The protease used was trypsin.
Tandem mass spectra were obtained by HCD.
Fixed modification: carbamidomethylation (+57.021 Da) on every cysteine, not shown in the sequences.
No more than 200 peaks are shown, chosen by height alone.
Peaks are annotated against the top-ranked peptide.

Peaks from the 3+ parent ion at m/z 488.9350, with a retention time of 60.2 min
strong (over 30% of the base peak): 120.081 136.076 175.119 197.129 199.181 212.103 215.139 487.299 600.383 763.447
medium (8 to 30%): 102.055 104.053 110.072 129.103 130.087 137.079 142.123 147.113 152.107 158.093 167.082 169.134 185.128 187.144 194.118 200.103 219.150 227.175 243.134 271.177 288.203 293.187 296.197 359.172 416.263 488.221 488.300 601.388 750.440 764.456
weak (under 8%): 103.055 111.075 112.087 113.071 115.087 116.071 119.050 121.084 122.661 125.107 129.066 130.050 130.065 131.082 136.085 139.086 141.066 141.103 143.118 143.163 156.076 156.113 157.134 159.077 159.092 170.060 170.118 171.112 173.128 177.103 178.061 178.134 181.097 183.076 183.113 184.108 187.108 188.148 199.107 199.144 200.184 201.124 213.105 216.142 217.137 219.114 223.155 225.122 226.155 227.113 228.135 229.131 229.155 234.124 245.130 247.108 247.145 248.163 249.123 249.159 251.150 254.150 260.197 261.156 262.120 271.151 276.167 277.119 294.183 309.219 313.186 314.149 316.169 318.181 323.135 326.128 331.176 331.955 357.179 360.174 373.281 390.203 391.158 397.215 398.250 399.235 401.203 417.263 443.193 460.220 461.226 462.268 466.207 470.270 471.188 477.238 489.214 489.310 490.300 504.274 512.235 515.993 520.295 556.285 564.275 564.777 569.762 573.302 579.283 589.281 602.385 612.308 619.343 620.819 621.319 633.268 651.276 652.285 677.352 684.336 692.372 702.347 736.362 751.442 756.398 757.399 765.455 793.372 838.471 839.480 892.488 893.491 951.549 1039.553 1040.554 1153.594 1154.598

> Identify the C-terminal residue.
Residue: arginine (R).

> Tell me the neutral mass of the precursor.
First m/z − 1.00728, then × 3: 1463.783 Da.

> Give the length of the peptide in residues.
Residues: 12.

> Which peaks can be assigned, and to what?
175.12 y1; 288.20 y2; 416.26 y3; 487.30 y4; 600.38 y5; 763.45 y6; 892.49 y7; 1039.55 y8; 1153.59 y9; 215.14 b2; 573.30 b5; 702.35 b6; 158.09 y1-NH3; 271.18 y2-NH3; 398.25 y3-H2O; 399.24 y3-NH3; 470.27 y4-NH3; 197.13 b2-H2O; 294.18 b3-H2O; 684.34 b6-H2O; 187.14 a2; 157.13 internal-IA-CO; 171.11 internal-TP-CO; 181.10 internal-TP-H2O; 184.11 internal-PN-CO; 185.13 internal-IA; 199.11 internal-TP; 200.10 internal-AQ; 212.10 internal-PN; 234.12 internal-NF-CO; 249.12 internal-FE-CO; 262.12 internal-NF; 277.12 internal-FE; 313.19 internal-IAQ; 359.17 internal-PNF; 391.16 internal-NFE; 460.22 internal-TPNF; 477.24 internal-EYIA; 651.28 internal-PNFEY; 102.06 E immonium; 112.09 R-NH3 immonium; 120.08 F immonium; 136.08 Y immonium; 121.08 F immonium isotope; 137.08 Y immonium isotope; 188.15 a2 isotope; 213.11 internal-PN isotope; 216.14 b2 isotope; 360.17 internal-PNF isotope; 417.26 y3 isotope; 488.30 y4 isotope; 601.39 y5 isotope; 764.46 y6 isotope; 765.46 y6 2nd isotope; 893.49 y7 isotope; 1040.55 y8 isotope; 1154.60 y9 isotope

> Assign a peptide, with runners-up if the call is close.
* LTPNFEYIAQLR [99%]

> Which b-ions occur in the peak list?
b2, b5 and b6.

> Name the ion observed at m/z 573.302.
For m/z 573.302, the assignment is b5: the first 5 residues (LTPNF), charge 1+.

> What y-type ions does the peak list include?
y1, y2, y3, y4, y5, y6, y7, y8 and y9.